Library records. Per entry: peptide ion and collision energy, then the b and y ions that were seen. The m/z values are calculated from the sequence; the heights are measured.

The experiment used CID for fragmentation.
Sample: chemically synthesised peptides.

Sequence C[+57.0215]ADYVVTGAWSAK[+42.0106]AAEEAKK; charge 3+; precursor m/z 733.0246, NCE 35
232.075 4 b2, 275.208 1 y2,
302.669 1 y5++, 346.245 2 y3,
347.102 16 b3, 373.706 3 y7++,
458.759 1 y8++, 475.287 3 y4,
494.277 2 y9++, 510.165 9 b4,
537.793 3 y10++, 604.330 4 y5,
609.234 14 b5, 630.833 3 y11++,
666.351 8 y12++, 675.367 5 y6,
694.862 22 y13++, 708.302 9 b6,
726.335 6 b13++, 745.386 24 y14++,
746.404 5 y7, 761.853 1 b14++,
794.920 93 y15++, 797.372 2 b15++,
809.350 3 b7, 844.454 72 y16++,
861.893 2 b16++, 866.371 2 b8,
916.510 4 y8, 926.415 44 b17++,
937.408 4 b9, 961.933 2 b18++,
983.499 100 y18++, 987.547 4 y9,
1019.018 5 y19++, 1025.981 5 b19++,
1074.579 5 y10, 1123.488 1 b10,
1260.658 1 y11

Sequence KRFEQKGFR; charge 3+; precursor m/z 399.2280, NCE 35
175.119 6 y1, 254.156 6 y4++,
318.185 28 y5++, 322.187 19 y2,
345.190 3 b5++, 379.209 100 y3,
382.706 6 y6++, 409.238 25 b6++,
456.240 9 y7++, 507.304 34 y4,
534.291 16 y8++, 561.314 50 b4,
689.373 12 b5

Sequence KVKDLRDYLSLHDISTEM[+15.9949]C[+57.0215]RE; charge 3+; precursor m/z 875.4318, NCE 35
356.266 2 b3, 464.192 4 y3,
471.293 5 b4, 566.330 5 b9++,
609.846 4 b10++, 611.228 11 y4,
647.264 16 y10++, 666.388 18 b11++,
703.806 5 y11++, 734.917 56 b12++,
740.270 11 y5, 747.322 5 y12++,
792.431 100 b13++, 803.864 5 y13++,
841.318 18 y6, 848.973 70 b14++,
855.505 28 b7, 885.395 5 y14++,
892.489 12 b15++, 928.350 42 y7,
942.909 7 y15++, 1007.534 12 b17++,
1018.568 16 b8, 1020.959 4 y16++,
1041.434 40 y8, 1077.501 26 y17++,
1081.052 5 b18++, 1131.652 11 b9,
1135.015 7 y18++, 1156.461 37 y9,
1161.067 4 b19++, 1199.062 16 y19++,
1218.684 5 b10, 1239.117 5 b20++,
1248.597 16 y20++, 1293.520 11 y10,
1331.768 18 b11

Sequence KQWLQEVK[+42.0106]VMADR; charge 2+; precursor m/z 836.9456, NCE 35
257.161 6 b2, 290.146 8 y2,
361.183 13 y3, 381.202 4 y6++,
407.216 3 b6++, 430.737 12 y7++,
443.240 13 b3, 492.223 89 y4,
541.803 9 b8++, 556.324 23 b4,
559.287 4 y9++, 591.292 59 y5,
615.829 8 y10++, 656.858 7 b10++,
684.383 14 b5, 692.376 4 b11++,
708.869 7 y11++, 761.397 91 y6,
772.898 37 y12++, 813.425 30 b6,
860.466 59 y7, 912.494 25 b7,
989.508 66 y8, 1082.599 27 b8,
1117.567 100 y9, 1181.668 24 b9,
1230.651 52 y10, 1312.708 23 b10,
1383.745 9 b11, 1416.730 100 y11,
1498.772 25 b12, 1544.789 13 y12

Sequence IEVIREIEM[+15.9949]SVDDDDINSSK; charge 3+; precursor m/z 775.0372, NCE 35
243.134 1 b2, 321.177 1 y3,
435.220 4 y4, 548.304 2 y5,
565.300 10 b9++, 608.816 12 b10++,
658.350 15 b11++, 663.331 3 y6,
671.277 2 y12++, 715.863 5 b12++,
735.799 1 y13++, 740.430 1 b6,
830.890 2 b14++, 853.514 4 b7,
888.404 5 b15++, 893.385 7 y8,
944.946 6 b16++, 982.557 4 b8,
991.455 7 y17++, 1001.967 2 b17++,
1008.412 100 y9, 1040.989 4 y18++,
1045.483 4 b18++, 1088.999 2 b19++,
1107.480 2 y10, 1129.592 2 b9,
1216.624 2 b10

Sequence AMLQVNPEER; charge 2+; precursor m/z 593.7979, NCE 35
175.119 3 y1, 203.085 8 b2,
304.162 4 y2, 316.169 13 b3,
433.204 2 y3, 436.217 6 y7++,
444.228 14 b4, 492.759 73 y8++,
530.257 45 y4, 543.296 43 b5,
558.279 9 y9++, 644.300 100 y5,
657.339 18 b6, 743.368 57 y6,
871.427 29 y7, 883.434 2 b8,
984.511 11 y8, 1012.477 2 b9

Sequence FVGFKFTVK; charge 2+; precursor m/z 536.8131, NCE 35
246.181 2 y2, 247.144 15 b2,
247.652 2 y4++, 304.166 6 b3,
311.700 3 y5++, 347.229 2 y3,
385.234 2 y6++, 414.226 60 b7++,
451.234 4 b4, 463.279 25 y8++,
494.297 12 y4, 579.329 2 b5,
622.392 12 y5, 726.397 4 b6,
769.461 6 y6, 826.482 100 y7,
827.445 42 b7, 925.551 3 y8,
926.513 13 b8

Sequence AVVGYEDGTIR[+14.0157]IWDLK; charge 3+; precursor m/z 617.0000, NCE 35
260.197 5 y2, 270.181 4 b3,
327.203 1 b4, 490.266 2 b5,
529.821 1 y8++, 558.332 3 y9++,
561.303 2 y4, 588.306 3 b11++,
680.367 8 y11++, 761.899 14 y12++,
790.409 58 y13++, 791.357 8 b8,
795.402 9 b14++, 839.944 100 y14++

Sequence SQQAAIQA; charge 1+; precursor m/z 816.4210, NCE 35
344.156 3 b3, 415.194 5 b4,
473.272 3 y5, 486.231 22 b5,
599.315 100 b6, 601.330 9 y6,
727.373 49 b7

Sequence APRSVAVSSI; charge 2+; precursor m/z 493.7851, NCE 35
219.134 23 y2, 306.166 29 y3,
325.198 1 b3, 341.206 3 b7++,
384.722 5 b8++, 405.234 16 y4,
412.230 1 b4, 428.238 38 b9++,
458.267 2 y9++, 476.271 100 y5,
511.299 7 b5, 582.336 19 b6,
681.404 88 b7, 768.436 36 b8,
855.468 12 b9

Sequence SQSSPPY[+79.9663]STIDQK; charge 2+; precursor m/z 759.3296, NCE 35
216.098 2 b2, 275.171 4 y2,
303.130 2 b3, 390.198 11 y3,
487.215 1 b5, 503.282 1 y4,
516.226 1 y8++, 564.752 58 y9++,
604.330 2 y5, 608.268 4 y10++,
651.784 8 y11++, 691.362 3 y6,
715.814 3 y12++, 827.297 2 b7,
1031.444 7 y8, 1128.461 100 b10,
1215.529 8 y10, 1243.488 9 b11,
1302.561 10 y11